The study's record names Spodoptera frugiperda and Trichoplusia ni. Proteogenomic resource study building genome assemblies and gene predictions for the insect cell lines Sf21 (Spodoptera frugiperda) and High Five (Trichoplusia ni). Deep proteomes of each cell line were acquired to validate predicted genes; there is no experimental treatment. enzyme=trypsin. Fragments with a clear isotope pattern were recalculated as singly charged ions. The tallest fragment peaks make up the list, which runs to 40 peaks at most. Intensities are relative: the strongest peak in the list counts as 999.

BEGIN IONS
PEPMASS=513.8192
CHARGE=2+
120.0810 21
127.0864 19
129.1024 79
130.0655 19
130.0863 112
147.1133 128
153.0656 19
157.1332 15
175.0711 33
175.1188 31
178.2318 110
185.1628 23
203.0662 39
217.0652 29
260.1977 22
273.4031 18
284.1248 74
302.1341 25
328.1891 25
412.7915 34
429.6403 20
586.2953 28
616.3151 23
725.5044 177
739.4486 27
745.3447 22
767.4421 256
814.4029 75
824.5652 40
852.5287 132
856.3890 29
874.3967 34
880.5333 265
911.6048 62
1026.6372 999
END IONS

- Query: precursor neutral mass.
  The value is 1025.624 Da, the product of (m/z − 1.00728) and 2.

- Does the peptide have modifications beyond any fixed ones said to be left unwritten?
  The answer is no.

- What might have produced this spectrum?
    DSVVRPILK [0.99]

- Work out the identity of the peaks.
  129.1024 y1-H2O
130.0863 y1-NH3
147.1133 y1
175.0711 a2
203.0662 b2
260.1977 y2
284.1248 b3-H2O
302.1341 b3
412.7915 y7++
725.5044 y6
739.4486 a7
767.4421 b7
824.5652 y7
852.5287 a8
880.5333 b8
911.6048 y8
1026.6372 precursor

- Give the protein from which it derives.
  Caseinolytic peptidase B protein homolog isoform X1 (LOC118263359, A0A2H1WSK3, Spodoptera frugiperda), residues 511 to 519.

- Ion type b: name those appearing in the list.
  b2, b3, b7 and b8.